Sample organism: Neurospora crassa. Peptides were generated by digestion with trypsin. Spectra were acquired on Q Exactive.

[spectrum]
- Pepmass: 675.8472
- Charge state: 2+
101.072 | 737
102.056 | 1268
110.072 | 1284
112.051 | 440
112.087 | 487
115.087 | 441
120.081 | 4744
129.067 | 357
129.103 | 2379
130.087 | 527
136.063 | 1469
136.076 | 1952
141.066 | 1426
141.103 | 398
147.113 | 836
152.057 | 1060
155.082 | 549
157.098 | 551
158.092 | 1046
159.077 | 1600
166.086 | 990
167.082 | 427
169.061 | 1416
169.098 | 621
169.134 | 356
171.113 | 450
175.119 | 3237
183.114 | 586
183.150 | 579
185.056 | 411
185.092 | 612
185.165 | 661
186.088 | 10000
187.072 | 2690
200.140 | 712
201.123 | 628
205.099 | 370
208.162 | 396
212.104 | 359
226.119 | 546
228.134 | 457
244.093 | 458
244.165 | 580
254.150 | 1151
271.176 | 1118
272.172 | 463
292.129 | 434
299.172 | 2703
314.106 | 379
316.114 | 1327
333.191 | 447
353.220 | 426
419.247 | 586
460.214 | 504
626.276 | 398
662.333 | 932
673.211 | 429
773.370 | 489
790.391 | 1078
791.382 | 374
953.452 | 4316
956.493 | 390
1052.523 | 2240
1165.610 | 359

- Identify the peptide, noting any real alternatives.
    ANIVYQNEMIR - secure

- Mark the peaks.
  101.072 (immonium Q) | 102.056 (immonium E) | 112.087 (immonium R-NH3) | 136.076 (immonium Y) | 158.092 (a2) | 169.061 (b2-NH3) | 175.119 (y1) | 186.088 (b2) | 200.140 (int NI-CO) | 228.134 (int NI) | 244.093 (int NE) | 271.176 (a3) | 292.129 (int YQ) | 299.172 (b3) | 419.247 (y3) | 662.333 (y5) | 773.370 (y6-NH3) | 790.391 (y6) | 953.452 (y7) | 1052.523 (y8) | 1165.610 (y9)